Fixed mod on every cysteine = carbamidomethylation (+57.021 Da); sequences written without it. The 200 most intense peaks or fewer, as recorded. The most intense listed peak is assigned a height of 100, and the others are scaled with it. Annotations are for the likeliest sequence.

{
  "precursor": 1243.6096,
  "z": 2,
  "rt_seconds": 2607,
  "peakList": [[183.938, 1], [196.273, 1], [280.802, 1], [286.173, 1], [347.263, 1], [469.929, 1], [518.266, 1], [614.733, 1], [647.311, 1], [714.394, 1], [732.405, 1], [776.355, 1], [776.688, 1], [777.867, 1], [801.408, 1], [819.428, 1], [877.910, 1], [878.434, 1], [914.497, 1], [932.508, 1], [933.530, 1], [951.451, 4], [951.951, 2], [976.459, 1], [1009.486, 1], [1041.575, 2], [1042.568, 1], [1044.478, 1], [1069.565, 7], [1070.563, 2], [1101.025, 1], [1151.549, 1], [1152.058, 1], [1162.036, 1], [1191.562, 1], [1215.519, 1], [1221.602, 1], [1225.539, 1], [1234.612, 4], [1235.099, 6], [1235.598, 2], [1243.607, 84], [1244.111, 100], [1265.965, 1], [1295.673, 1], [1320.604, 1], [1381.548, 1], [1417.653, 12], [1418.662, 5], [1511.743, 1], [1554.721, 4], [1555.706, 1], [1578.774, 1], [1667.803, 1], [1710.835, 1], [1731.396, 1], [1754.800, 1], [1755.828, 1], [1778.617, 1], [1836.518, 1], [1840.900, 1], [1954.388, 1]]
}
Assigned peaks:
m/z 286.173: b3
m/z 518.266: y5
m/z 647.311: y6
m/z 714.394: b7-H2O
m/z 732.405: b7
m/z 776.355: y7
m/z 777.867: y14 2+
m/z 801.408: b8-H2O
m/z 819.428: b8
m/z 877.910: y16 2+
m/z 914.497: b9-H2O
m/z 932.508: b9
m/z 951.451: y17 2+
m/z 951.951: y17 2+ isotope
m/z 976.459: y9
m/z 1041.575: a10
m/z 1044.478: y19 2+
m/z 1069.565: b10
m/z 1070.563: b10 isotope
m/z 1101.025: y20 2+
m/z 1151.549: y21 2+
m/z 1152.058: y21 2+ isotope
m/z 1191.562: y11
m/z 1234.612: parent-H2O 2+
m/z 1235.099: parent-NH3 2+
m/z 1235.598: parent-NH3 2+ isotope
m/z 1243.607: parent 2+
m/z 1244.111: parent 2+ isotope
m/z 1295.673: b12
m/z 1320.604: y12
m/z 1417.653: y13
m/z 1418.662: y13 isotope
m/z 1554.721: y14
m/z 1667.803: y15
m/z 1710.835: b16
m/z 1754.800: y16
Top candidate: LATLADFSLHPESQTVEENGTAR
Chance of being right: 99%
Close rivals: -
Formula: C106H168N30O39 | Monoisotopic mass: 2485.2085 Da | Precursor mass error: -1.5 ppm | Intensity explained: 95% | Observed mass: 2485.205 Da

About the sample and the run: Recorded for this sample: run type: standard. The technique used to fragment the peptides was HCD. Source: synthetic peptides.